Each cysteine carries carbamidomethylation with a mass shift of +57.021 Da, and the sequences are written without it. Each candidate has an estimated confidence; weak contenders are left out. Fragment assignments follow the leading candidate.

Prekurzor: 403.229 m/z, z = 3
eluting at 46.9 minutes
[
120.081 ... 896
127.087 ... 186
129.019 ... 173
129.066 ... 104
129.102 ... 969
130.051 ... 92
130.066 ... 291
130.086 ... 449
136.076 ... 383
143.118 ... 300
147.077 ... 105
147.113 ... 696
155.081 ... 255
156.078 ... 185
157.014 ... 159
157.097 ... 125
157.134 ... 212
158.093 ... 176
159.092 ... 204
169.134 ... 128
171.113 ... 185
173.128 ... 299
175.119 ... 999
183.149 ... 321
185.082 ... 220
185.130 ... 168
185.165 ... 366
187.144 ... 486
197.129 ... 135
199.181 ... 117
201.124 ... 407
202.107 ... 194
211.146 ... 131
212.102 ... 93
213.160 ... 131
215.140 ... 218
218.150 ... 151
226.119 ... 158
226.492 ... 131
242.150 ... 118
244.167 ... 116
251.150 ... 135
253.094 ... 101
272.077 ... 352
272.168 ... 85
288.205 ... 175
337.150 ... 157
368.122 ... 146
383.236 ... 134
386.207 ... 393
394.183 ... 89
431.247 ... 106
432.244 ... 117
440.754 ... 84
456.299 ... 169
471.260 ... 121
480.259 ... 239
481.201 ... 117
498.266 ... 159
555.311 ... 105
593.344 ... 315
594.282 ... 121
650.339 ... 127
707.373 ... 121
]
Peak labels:
- 129.102: y_1-H2O
- 130.086: y_1-NH3
- 147.113: y_1
- 185.165: a_2
- 201.124: y_2-NH3
- 213.160: b_2
- 218.150: y_2
- 383.236: y_7(2+)
- 440.754: y_8(2+)
- 498.266: y_9(2+)
Peptide call: VLDDHLIPSAK (95%)
Modifications: none; Formula: C54H90N14O17; Calculated mass: 1206.6608 Da; Bonds covered: 5 of 10; Order not fixed by the main ion series: V1-L2, H5-S9

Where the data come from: Sample source (organism): Sporothrix sp. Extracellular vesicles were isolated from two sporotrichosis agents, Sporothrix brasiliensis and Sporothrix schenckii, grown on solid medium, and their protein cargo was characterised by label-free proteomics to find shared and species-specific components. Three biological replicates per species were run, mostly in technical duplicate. The proteins were cleaved with trypsin. Acquisition details: instrument Orbitrap Exploris 480, fragmentation HCD.